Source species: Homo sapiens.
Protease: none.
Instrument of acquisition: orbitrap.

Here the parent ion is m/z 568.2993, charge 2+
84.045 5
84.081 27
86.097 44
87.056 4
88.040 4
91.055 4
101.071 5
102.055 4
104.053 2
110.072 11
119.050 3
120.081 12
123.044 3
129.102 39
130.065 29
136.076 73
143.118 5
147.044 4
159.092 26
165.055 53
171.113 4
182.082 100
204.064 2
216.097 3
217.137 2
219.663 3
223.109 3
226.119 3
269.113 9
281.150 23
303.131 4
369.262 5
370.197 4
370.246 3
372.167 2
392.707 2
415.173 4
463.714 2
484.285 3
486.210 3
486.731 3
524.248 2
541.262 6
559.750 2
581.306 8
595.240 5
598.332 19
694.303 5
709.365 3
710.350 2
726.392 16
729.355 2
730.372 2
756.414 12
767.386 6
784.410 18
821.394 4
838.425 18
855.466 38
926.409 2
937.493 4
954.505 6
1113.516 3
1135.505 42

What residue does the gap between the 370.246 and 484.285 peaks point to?
The gap is 114.039, which matches asparagine (N), residue mass 114.043.

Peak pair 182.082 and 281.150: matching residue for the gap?
They sit 99.068 apart, and that matches valine (V) (residue mass 99.068).

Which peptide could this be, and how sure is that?
- KQLNNWAVY (0.99)

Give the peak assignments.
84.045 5 imm. Q-NH3
84.081 27 imm. K-NH3
86.097 44 imm. L/I
87.056 4 imm. N
88.040 4 none
91.055 4 none
101.071 5 imm. Q
102.055 4 none
104.053 2 none
110.072 11 none
119.050 3 none
120.081 12 none
123.044 3 none
129.102 39 none
130.065 29 none
136.076 73 imm. Y
143.118 5 int(AV-CO)
147.044 4 none
159.092 26 imm. W
165.055 53 none
171.113 4 int(AV)
182.082 100 y1
204.064 2 none
216.097 3 none
217.137 2 none
219.663 3 none
223.109 3 none
226.119 3 none
269.113 9 none
281.150 23 y2
303.131 4 none
369.262 5 none
370.197 4 none
370.246 3 b3
372.167 2 int(NWA)
392.707 2 b6++
415.173 4 int(NNW)
463.714 2 none
484.285 3 b4
486.210 3 int(NNWA)
486.731 3 none
524.248 2 none
541.262 6 none
559.750 2 none
581.306 8 b5-NH3
595.240 5 none
598.332 19 b5
694.303 5 none
709.365 3 none
710.350 2 none
726.392 16 none
729.355 2 none
730.372 2 none
756.414 12 a6
767.386 6 b6-NH3
784.410 18 b6
821.394 4 none
838.425 18 b7-NH3
855.466 38 none
926.409 2 none
937.493 4 b8-NH3
954.505 6 b8
1113.516 3 none
1135.505 42 none

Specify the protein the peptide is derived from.
Structural maintenance of chromosomes flexible hinge domain-containing protein 1 (SMCHD1, A6NHR9), residues 192 to 200.